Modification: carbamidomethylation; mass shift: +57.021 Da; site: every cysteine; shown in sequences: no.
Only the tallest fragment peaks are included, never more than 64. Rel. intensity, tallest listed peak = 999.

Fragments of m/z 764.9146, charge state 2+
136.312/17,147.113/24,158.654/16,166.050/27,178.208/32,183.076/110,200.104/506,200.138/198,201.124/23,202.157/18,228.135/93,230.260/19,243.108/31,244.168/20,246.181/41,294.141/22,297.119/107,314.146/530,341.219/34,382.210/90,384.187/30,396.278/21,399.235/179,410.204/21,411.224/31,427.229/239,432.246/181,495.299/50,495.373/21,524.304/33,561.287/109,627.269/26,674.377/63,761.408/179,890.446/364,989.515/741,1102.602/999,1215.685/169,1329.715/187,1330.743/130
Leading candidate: AQNIIVESIEGEVK
P(correct): 0.99
Elemental formula: C66H113N17O24 | Theoretical neutral mass: 1527.8144 Da | Bond coverage: 11 of 13 | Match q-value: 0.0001 | Protein match: Uncharacterized protein LOC113496498 (LOC113496498, A0A7E5VTE7) | Taxon: Trichoplusia ni | Residues whose order the peaks leave open: A1-Q2, G11-E12
Labelled peaks: 147.113 = y1; 183.076 = b2-NH3; 200.104 = b2; 200.138 = internal NI-CO; 201.124 = internal SI; 228.135 = internal NI; 243.108 = internal QN; 246.181 = y2; 297.119 = b3-NH3; 314.146 = b3; 341.219 = internal NII; 399.235 = a4; 410.204 = b4-NH3; 427.229 = b4; 432.246 = y4; 561.287 = y5; 674.377 = y6; 761.408 = y7; 890.446 = y8; 989.515 = y9; 1102.602 = y10; 1215.685 = y11; 1329.715 = y12

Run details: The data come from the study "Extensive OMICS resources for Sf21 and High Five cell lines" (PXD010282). The study's record names Spodoptera frugiperda and Trichoplusia ni. Digested with trypsin. Fragments with a clear isotope pattern were recalculated as singly charged ions.